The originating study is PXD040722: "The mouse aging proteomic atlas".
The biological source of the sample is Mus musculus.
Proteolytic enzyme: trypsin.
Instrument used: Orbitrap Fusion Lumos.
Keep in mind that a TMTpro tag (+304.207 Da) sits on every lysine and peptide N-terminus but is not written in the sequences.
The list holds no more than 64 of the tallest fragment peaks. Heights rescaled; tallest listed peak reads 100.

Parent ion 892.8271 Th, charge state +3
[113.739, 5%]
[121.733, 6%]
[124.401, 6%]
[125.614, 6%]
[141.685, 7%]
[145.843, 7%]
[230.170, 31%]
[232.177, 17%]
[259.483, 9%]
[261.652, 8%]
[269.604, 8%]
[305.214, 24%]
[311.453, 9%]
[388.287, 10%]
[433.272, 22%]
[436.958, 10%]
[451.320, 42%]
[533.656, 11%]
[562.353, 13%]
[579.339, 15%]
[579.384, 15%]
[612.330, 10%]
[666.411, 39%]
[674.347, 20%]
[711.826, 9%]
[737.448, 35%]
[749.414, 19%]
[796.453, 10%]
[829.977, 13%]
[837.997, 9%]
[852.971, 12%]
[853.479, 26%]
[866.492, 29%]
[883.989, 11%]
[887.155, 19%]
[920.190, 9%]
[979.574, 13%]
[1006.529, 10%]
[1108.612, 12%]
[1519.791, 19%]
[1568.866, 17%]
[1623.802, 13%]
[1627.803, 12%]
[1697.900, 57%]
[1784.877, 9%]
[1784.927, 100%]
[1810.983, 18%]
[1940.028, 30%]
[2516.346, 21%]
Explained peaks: 1697.900 b9, 451.320 y1, 666.411 y3, 737.448 y4, 1940.028 b11, 866.492 y5, 305.214 intact tag, 433.272 b1, 1519.791 y11, 887.155 p-NH3+++, 749.414 b7++, 1810.983 b10, 1568.866 b8, 579.339 b4++, 579.384 y2, 979.574 y6, 562.353 y2-NH3, 1108.612 y7
Matches:
1. QKYEE[Dehydrated]TQAELEASQK (0.55)
2. QKYEET[Dehydrated]QAELEASQK (0.25)
3. QKYE[Dehydrated]ETQAELEASQK (0.10)
From protein: Myosin-4 (Myh4, Q5SX39); Position in protein: 1462-1476